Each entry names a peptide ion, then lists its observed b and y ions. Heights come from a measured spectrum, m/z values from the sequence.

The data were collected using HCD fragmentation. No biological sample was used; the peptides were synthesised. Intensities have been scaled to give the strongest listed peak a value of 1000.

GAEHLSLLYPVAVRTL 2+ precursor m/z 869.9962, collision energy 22
<peaks>
389.25[173] (y3)
395.17[206] (b4)
488.32[89] (y4)
508.25[672] (b5)
559.36[153] (y5)
595.28[240] (b6)
658.42[15] (y6)
708.37[365] (b7)
741.45[273] (y13++)
753.92[122] (b14++)
755.48[1000] (y7)
804.45[113] (b15++)
805.97[68] (y14++)
821.45[878] (b8)
918.54[923] (y8)
984.51[770] (b9)
1031.62[427] (y9)
1144.71[155] (y10)
1180.64[80] (b11)
1231.74[477] (y11)
1251.67[55] (b12)
1344.82[115] (y12)
1350.74[93] (b13)
</peaks>

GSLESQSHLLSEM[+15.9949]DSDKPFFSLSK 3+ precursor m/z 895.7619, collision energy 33
<peaks>
145.06[175] (b2)
147.11[501] (y1)
234.14[670] (y2)
347.23[187] (y3)
387.19[139] (b4)
434.26[339] (y4)
474.22[136] (b5)
477.28[108] (y8++)
581.33[249] (y5)
709.34[160] (y12++)
817.37[259] (y14++)
825.45[1000] (y7)
939.45[330] (b9)
953.55[312] (y8)
998.99[214] (y17++)
1042.50[149] (y18++)
1052.54[521] (b10)
1068.57[167] (y9)
1139.57[239] (b11)
1155.60[152] (y10)
</peaks>

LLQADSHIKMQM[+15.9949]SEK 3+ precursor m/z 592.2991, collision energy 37
<peaks>
147.11[1000] (y1)
227.18[433] (b2)
276.16[265] (y2)
363.19[348] (y3)
510.22[284] (y4)
574.28[364] (y9++)
617.80[484] (y10++)
638.28[165] (y5)
675.31[385] (y11++)
710.83[432] (y12++)
765.39[187] (b7)
769.32[352] (y6)
774.86[310] (y13++)
831.40[288] (y14++)
897.42[729] (y7)
1010.50[281] (y8)
</peaks>

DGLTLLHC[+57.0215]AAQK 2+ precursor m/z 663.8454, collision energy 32
<peaks>
147.11[222] (y1)
173.06[71] (b2)
275.17[105] (y2)
286.14[316] (b3)
346.21[125] (y3)
357.67[104] (y6++)
387.19[384] (b4)
414.21[117] (y7++)
417.25[153] (y4)
470.76[138] (y8++)
491.24[14] (b9++)
500.27[160] (b5)
521.28[472] (y9++)
526.76[15] (b10++)
577.28[426] (y5)
577.82[121] (y10++)
606.33[242] (y11++)
613.36[51] (b6)
714.34[1000] (y6)
750.41[103] (b7)
827.42[756] (y7)
910.45[101] (b8)
940.50[442] (y8)
981.48[153] (b9)
1041.55[434] (y9)
1052.52[289] (b10)
1180.58[131] (b11)
</peaks>

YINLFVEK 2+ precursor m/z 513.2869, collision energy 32
<peaks>
147.11[99] (y1)
276.16[117] (y2)
277.15[152] (b2)
391.20[77] (b3)
431.76[9] (y7++)
522.29[189] (y4)
635.38[137] (y5)
749.42[1000] (y6)
750.42[226] (b6)
862.50[199] (y7)
</peaks>

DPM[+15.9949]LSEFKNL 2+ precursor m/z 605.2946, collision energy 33
<peaks>
132.10[225] (y1)
213.09[199] (b2)
246.14[549] (y2)
360.12[1000] (b3)
374.24[518] (y3)
473.21[431] (b4)
482.73[286] (b8++)
521.31[345] (y4)
547.78[363] (y9++)
560.24[171] (b5)
650.35[125] (y5)
689.28[120] (b6)
737.38[493] (y6)
836.35[149] (b7)
850.47[271] (y7)
964.44[55] (b8)
997.50[121] (y8)
1078.49[23] (b9)
</peaks>

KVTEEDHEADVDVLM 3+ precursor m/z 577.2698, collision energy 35
<peaks>
150.06[580] (y1)
228.17[62] (b2)
263.14[177] (y2)
329.22[24] (b3)
420.20[45] (b7++)
484.72[112] (b8++)
520.24[94] (b9++)
577.75[464] (b10++)
587.30[17] (b5)
627.29[127] (b11++)
684.80[1000] (b12++)
702.33[48] (b6)
734.33[47] (b13++)
839.39[50] (b7)
968.43[44] (b8)
1154.50[27] (b10)
1368.59[61] (b12)
</peaks>

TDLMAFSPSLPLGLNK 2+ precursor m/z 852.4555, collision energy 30
<peaks>
147.11[51] (y1)
217.08[205] (b2)
261.16[212] (y2)
330.17[589] (b3)
431.26[174] (y4)
461.21[51] (b4)
513.30[33] (y10++)
532.24[111] (b5)
641.40[1000] (y6)
679.31[43] (b6)
754.48[53] (y7)
841.51[75] (y8)
938.57[712] (y9)
1025.60[568] (y10)
1172.67[328] (y11)
1243.70[310] (y12)
1374.74[44] (y13)
</peaks>

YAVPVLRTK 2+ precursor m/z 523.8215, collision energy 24
<peaks>
147.11[3] (y1)
235.11[498] (b2)
248.16[3] (y2)
334.18[212] (b3)
357.24[291] (y6++)
404.26[17] (y3)
406.77[225] (y7++)
431.23[4] (b4)
442.29[17] (y8++)
517.35[18] (y4)
530.30[3] (b5)
616.41[20] (y5)
713.47[1000] (y6)
799.48[3] (b7)
812.54[56] (y7)
883.57[13] (y8)
900.53[6] (b8)
</peaks>

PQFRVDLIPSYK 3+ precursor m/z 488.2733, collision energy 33
<peaks>
147.11[451] (y1)
226.12[157] (b2)
247.63[130] (y4++)
265.15[60] (b4++)
304.18[11] (y5++)
310.18[312] (y2)
372.20[541] (b6++)
397.21[154] (y3)
428.74[302] (b7++)
485.28[102] (b8++)
494.26[1000] (y4)
533.81[49] (b9++)
545.82[15] (y9++)
577.32[26] (b10++)
607.34[53] (y5)
619.35[394] (y10++)
628.36[13] (b5)
683.38[520] (y11++)
720.43[73] (y6)
743.38[250] (b6)
835.46[16] (y7)
856.47[485] (b7)
934.52[25] (y8)
969.55[300] (b8)
1153.64[39] (b10)
</peaks>

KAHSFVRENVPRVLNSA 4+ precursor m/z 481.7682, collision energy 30
<peaks>
113.07[9] (b3+++)
169.10[12] (b3++)
177.09[263] (y2)
200.14[33] (b2)
337.20[64] (b3)
474.60[47] (b12+++)
478.26[37] (b8++)
507.62[73] (b13+++)
535.28[190] (b9++)
545.31[363] (b14+++)
583.33[1000] (b15+++)
584.81[21] (b10++)
612.34[424] (b16+++)
677.38[51] (y12++)
750.92[33] (y13++)
756.44[32] (y7)
794.43[19] (y14++)
874.49[28] (b15++)
</peaks>

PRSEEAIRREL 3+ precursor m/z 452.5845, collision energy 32
<peaks>
132.10[176] (y1)
235.62[117] (b4++)
254.16[197] (b2)
300.14[279] (b5++)
335.66[176] (b6++)
379.24[952] (y6++)
417.25[172] (y3)
443.76[583] (y7++)
470.24[487] (b4)
548.30[151] (b9++)
551.80[1000] (y9++)
599.28[700] (b5)
670.32[437] (b6)
</peaks>

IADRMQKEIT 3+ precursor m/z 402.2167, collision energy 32
<peaks>
120.07[784] (y1)
185.13[171] (b2)
233.15[489] (y2)
486.75[1000] (b8++)
490.29[79] (y4)
510.76[147] (y8++)
546.28[633] (y9++)
715.36[152] (b6)
972.49[63] (b8)
</peaks>

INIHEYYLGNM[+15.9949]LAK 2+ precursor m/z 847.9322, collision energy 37
<peaks>
147.11[268] (y1)
218.15[363] (y2)
228.13[1000] (b2)
331.23[161] (y3)
341.22[82] (b3)
467.23[13] (b7++)
478.27[385] (y4)
478.28[385] (b4)
523.77[12] (b8++)
592.31[46] (y5)
607.32[380] (b5)
609.30[20] (y10++)
609.30[20] (b10++)
649.33[165] (y6)
677.83[64] (y11++)
682.82[45] (b11++)
762.42[100] (y7)
770.38[257] (b6)
791.39[18] (y13++)
925.48[90] (y8)
933.45[281] (b7)
1046.53[102] (b8)
1088.54[96] (y9)
1103.55[125] (b9)
1217.59[168] (y10)
1217.59[168] (b10)
1354.65[33] (y11)
1364.63[21] (b11)
</peaks>